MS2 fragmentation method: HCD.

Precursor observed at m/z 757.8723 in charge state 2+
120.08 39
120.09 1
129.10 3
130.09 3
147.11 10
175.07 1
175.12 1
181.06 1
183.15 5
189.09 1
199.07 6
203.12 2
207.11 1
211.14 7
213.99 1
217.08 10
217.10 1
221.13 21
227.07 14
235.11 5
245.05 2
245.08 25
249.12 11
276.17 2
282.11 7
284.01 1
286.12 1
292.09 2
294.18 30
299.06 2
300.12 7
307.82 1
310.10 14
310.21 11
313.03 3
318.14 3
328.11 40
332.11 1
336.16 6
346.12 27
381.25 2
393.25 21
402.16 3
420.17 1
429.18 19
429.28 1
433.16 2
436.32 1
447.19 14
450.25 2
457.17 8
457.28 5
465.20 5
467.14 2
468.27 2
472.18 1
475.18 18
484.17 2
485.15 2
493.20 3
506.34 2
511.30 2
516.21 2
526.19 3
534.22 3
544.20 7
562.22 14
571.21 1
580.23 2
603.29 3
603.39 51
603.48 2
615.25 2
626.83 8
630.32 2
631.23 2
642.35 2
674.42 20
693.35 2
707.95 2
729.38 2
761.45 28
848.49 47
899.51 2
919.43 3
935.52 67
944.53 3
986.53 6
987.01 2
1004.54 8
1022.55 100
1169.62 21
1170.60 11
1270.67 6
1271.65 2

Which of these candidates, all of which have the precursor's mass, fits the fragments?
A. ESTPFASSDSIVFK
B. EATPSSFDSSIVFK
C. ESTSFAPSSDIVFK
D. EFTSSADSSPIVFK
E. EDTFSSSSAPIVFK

EDTFSSSSAPIVFK, labeled E.

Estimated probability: 99%
Labelled peaks: 120.08 F immonium; 129.10 y1-H2O; 130.09 y1-NH3; 147.11 y1; 175.07 int(SS); 183.15 int(PI-CO); 207.11 int(FS-CO); 211.14 int(PI); 217.08 a2; 221.13 int(TF-CO); 227.07 b2-H2O; 235.11 int(FS); 245.08 b2; 249.12 int(TF); 276.17 y2-H2O; 294.18 y2; 310.21 int(PIV); 318.14 int(TFS-H2O); 328.11 b3-H2O; 336.16 int(TFS); 346.12 b3; 381.25 int(APIV); 393.25 y3; 457.28 int(PIVF); 465.20 a4; 475.18 b4-H2O; 493.20 b4; 506.34 y4; 562.22 b5-H2O; 580.23 b5; 603.39 y5; 626.83 y12-H2O²⁺; 674.42 y6; 693.35 y13²⁺; 761.45 y7; 848.49 y8; 935.52 y9; 1004.54 y10-H2O; 1022.55 y10; 1169.62 y11; 1270.67 y12